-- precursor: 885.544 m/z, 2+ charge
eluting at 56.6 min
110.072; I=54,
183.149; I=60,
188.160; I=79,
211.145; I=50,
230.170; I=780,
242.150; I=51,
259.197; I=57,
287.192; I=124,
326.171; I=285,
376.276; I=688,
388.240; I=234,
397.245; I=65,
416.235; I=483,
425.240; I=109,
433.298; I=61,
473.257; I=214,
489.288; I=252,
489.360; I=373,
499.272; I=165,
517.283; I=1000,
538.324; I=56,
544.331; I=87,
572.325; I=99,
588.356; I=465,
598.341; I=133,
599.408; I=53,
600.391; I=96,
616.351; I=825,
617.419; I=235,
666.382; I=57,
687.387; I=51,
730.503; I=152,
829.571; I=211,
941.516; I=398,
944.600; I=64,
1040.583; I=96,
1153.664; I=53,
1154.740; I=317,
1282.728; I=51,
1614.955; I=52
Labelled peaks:
ion	m/z
y1	376.28
y2	489.36
y3	617.42
y4	730.50
y5	829.57
y6	944.60
y8	1154.74
b1	287.19
b2	416.24
b3	517.28
b4	616.35
b7	941.52
b8	1040.58
b9	1153.66
y3-H2O	599.41
y3-NH3	600.39
b3-H2O	499.27
b4-H2O	598.34
a1	259.20
a2	388.24
a3	489.29
a4	588.36
int(PL-CO)	183.15
int(PL)	211.15
int(LQ)	242.15
int(PLD)	326.17
int(VPLD)	425.24
int(PLDVL)	538.32
int(PLDVLQ)	666.38
whole tag	230.17
Matches:
1. [+229.1629]-GETVPLDVLQIK[+229.1629], probability 99%
Modified residues: a TMT 6/10/11-plex tag on the N-terminus and a TMT 6/10/11-plex tag on K12; Formula: C75[13C]8H142N16[15N]2O23; Bonds covered: 10 of 11; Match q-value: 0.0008; Protein match: Acylglycerol kinase, mitochondrial (Agk, Q9ESW4); Location: 185-196; Species: Mus musculus; Neutral mass: 1769.073 Da

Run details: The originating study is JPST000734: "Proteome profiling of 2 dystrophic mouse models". Organism of origin: Mus musculus. The sample: strain: C57BL/6 background; material: tibialis anterior muscle; health: mixed: healthy and Duchenne muscular dystrophy models; time: 16 weeks of age; multiplexed genotypes: wild type, mdx, mdx52 (3 mice each); fraction: IEF fraction 36. Digested with trypsin. The measurements used Q Exactive as the mass spectrometer and HCD for fragmentation.